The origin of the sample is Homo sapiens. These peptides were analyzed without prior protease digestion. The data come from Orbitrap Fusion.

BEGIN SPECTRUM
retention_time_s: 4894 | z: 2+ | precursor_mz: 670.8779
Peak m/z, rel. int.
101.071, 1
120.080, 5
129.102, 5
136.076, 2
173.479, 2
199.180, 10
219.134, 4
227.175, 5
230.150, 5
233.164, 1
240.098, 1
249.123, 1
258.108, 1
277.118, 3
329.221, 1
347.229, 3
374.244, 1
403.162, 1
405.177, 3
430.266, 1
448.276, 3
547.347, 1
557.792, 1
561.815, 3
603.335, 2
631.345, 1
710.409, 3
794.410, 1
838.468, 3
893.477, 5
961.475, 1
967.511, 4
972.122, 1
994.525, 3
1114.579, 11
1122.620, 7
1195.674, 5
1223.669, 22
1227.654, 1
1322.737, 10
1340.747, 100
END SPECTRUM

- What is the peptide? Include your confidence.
  LLFEQYVTKTV, very high

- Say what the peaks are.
  101.07: immonium Q | 120.08: immonium F | 136.08: immonium Y | 199.18: a2 | 219.13: y2 | 227.18: b2 | 230.15: int(TK) | 240.10: int(EQ-H2O) | 249.12: int(FE-CO) | 258.11: int(EQ) | 277.12: int(FE) | 329.22: y3-H2O | 347.23: y3 | 374.24: b3 | 405.18: int(FEQ) | 430.27: y4-H2O | 448.28: y4 | 547.35: y5 | 557.79: y9 2+ | 561.82: b9 2+ | 603.34: b10-H2O 2+ | 631.35: b5 | 710.41: y6 | 794.41: b6 | 838.47: y7 | 893.48: b7 | 967.51: y8 | 994.53: b8 | 1114.58: y9 | 1122.62: b9 | 1195.67: a10 | 1223.67: b10 | 1227.65: y10 | 1340.75: precursor

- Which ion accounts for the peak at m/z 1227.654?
  m/z 1227.654 is due to y10, that is, the last 10 residues (LFEQYVTKTV), charge 1+.